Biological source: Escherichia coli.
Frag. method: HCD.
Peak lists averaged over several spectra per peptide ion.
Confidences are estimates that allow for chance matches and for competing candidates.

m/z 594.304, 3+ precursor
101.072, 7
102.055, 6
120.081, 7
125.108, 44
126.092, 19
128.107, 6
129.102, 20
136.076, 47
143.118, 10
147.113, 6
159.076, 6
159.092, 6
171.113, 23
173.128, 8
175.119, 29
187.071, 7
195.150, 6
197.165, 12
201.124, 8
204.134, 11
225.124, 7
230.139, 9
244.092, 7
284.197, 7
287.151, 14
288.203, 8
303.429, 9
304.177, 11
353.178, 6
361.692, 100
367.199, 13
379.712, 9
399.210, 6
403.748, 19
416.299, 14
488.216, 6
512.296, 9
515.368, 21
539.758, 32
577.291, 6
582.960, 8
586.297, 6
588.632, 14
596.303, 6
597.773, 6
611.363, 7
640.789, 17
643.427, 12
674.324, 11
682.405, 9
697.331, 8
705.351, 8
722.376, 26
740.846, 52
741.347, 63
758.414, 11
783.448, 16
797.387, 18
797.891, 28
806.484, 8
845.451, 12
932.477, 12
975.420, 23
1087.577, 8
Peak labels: 175.119 (y1), 288.203 (y2), 416.299 (y3), 515.368 (y4), 643.427 (y5), 806.484 (y6), 403.748 (y6++), 304.177 (b2), 674.324 (b6), 975.420 (b9), 488.216 (b9++), 287.151 (b2-NH3), 588.632 (precursor-NH3+++), 101.072 (immonium Q), 102.055 (immonium E), 120.081 (immonium F), 136.076 (immonium Y)
Sequence: FRPGTDEGDYQVKLR [almost certain, 99%]
Modified residues: none
Explained intensity: 26%
Organism: Escherichia coli
Stretches of unproven order: F1-R2, P3-D6, E7-D9